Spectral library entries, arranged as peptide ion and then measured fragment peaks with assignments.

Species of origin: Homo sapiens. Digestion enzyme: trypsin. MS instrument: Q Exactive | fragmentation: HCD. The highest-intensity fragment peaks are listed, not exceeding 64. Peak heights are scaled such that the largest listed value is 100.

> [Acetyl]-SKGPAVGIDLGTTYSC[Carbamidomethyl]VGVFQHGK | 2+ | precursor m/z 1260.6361
175.119	30	?
204.087	25	?
226.118	25	int(GPA)
240.134	15	b2-H2O
276.135	13	int(FQ)
297.156	16	b3-H2O
297.193	24	?
325.187	51	int(GPAV)
341.194	97	y3
354.214	50	int(KGPA)
453.282	53	?
469.251	16	y4
554.331	20	?
616.321	89	y5
772.412	65	y7
867.459	19	b9
871.475	16	y8
1103.551	21	y21²⁺
1118.548	45	y10
1382.648	25	y12
1540.718	27	y14
1541.745	29	?
1653.801	64	y15
1768.843	65	y16
1938.973	100	y18
1939.932	83	?
2039.012	25	?
ID confidence: 98%

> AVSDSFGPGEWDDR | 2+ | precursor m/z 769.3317
110.072	12	?
120.081	29	imm F
129.102	33	?
130.086	5	?
133.043	9	?
136.076	30	?
141.102	3	?
143.118	100	a2
143.129	3	?
147.113	14	?
155.081	7	int(GP)
158.092	6	y1-NH3
159.091	5	imm W
171.113	52	b2
172.072	12	?
175.119	60	y1
177.102	5	?
183.113	5	?
185.128	5	?
187.107	6	int(VS)
197.129	5	?
201.123	6	?
203.066	17	int(SD)
207.112	11	int(SF-CO)
212.103	5	int(GPG)
213.087	6	?
215.139	5	?
223.108	15	?
227.102	5	?
235.107	12	int(SF)
240.098	5	?
240.134	7	b3-H2O
244.093	5	?
244.166	9	?
245.166	6	?
251.102	11	?
258.145	8	b3
261.156	5	?
272.089	10	int(SDS-H2O)
272.171	23	?
284.125	5	int(PGE)
290.098	16	int(SDS)
290.145	49	y2
292.128	3	int(SFG)
341.147	5	int(GPGE)
343.124	5	?
391.161	3	?
405.172	6	y3
419.152	7	?
437.688	9	y7²⁺
466.200	7	y8²⁺
572.277	5	?
591.250	22	y4
649.195	7	?
720.298	5	y5
777.321	9	y6
838.420	5	?
874.366	48	y7
914.355	7	y8-NH3
931.389	77	y8
1078.455	22	y9
1165.490	21	y10
1280.511	9	y11
1367.549	22	y12
ID confidence: 99%